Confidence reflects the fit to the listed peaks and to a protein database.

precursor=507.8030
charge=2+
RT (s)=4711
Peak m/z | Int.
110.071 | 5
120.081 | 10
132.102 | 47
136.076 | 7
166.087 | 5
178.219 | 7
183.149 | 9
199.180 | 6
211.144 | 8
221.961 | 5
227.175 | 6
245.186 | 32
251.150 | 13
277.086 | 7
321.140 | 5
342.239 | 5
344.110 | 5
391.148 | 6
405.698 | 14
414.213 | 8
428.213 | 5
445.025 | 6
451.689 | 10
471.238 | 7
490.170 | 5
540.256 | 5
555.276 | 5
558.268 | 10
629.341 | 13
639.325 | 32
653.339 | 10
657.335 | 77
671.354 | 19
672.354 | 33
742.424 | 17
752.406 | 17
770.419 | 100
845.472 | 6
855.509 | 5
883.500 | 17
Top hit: LHYGSVLLI
How sure: near certain, 99%
Also possible: -
Calculated monoisotopic mass: 1013.5910 Da; Precursor error: +0.5 ppm; Backbone bonds with an ion: 7 of 8; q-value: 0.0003; From protein: Zinc finger protein 638 (ZNF638, Q14966); Location: 672-680; Observed mass: 1013.591 Da; Order not fixed by the main ion series: L1-H2
Ions assigned: y1 at 132.102, y2 at 245.186, b2 at 251.150, b3 at 414.213, b4 at 471.238, b5 at 558.268, b6 at 657.335, b7 at 770.419, b8 at 883.500, y2-H2O at 227.175, b5-H2O at 540.256, b6-H2O at 639.325, b7-H2O at 752.406, a6 at 629.341, a7 at 742.424, a8 at 855.509, immonium H at 110.071, immonium Y at 136.076

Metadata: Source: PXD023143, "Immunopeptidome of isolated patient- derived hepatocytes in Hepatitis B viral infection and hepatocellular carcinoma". Taxon: Homo sapiens. Recorded for this sample: extract: HLA-I bound peptides (immunoprecipitation). Protease treatment was omitted before the peptides were measured. Peptides were fragmented with HCD and the spectra were recorded on Orbitrap Fusion Lumos.